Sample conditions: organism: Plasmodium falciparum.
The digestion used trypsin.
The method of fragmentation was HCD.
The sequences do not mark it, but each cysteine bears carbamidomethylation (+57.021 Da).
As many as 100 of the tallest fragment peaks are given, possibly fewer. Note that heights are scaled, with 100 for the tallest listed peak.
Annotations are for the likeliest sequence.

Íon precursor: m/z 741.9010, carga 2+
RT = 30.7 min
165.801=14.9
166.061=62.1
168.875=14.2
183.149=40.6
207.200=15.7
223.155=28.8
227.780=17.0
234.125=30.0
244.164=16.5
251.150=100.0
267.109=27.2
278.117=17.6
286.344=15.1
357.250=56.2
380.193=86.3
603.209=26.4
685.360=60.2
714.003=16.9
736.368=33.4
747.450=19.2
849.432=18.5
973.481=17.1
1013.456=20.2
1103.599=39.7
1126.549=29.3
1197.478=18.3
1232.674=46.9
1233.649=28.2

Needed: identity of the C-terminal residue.
Lysine, K.

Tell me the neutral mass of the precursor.
That works out to 1481.787 Da: (m/z − 1.00728) × 2.

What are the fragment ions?
- y3 +PIK, 357.250
- y6 +IYN, 747.450
- y9 +LQD, 1103.599
- y10 +E, 1232.674
- y11++ +H, 685.360
- b2 +IH, 251.150
- b3 +E, 380.193
- b6 +LQD, 736.368
- b7 +I, 849.432
- b9 +YN, 1126.549
- y8-NH3, 973.481
- a2, 223.155
- HE internal, 267.109

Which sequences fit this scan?
IHELQDIYNPIK
Chance of being right: 99%
Other candidates: none in contention

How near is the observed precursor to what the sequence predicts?
Referenced to the computed m/z of 741.9012, the error is -0.3 ppm.

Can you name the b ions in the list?
b2, b3, b6, b7 and b9.

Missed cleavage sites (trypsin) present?
No site was missed.

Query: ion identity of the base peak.
m/z 251.150 is b2: the first 2 residues (IH), charge 1+.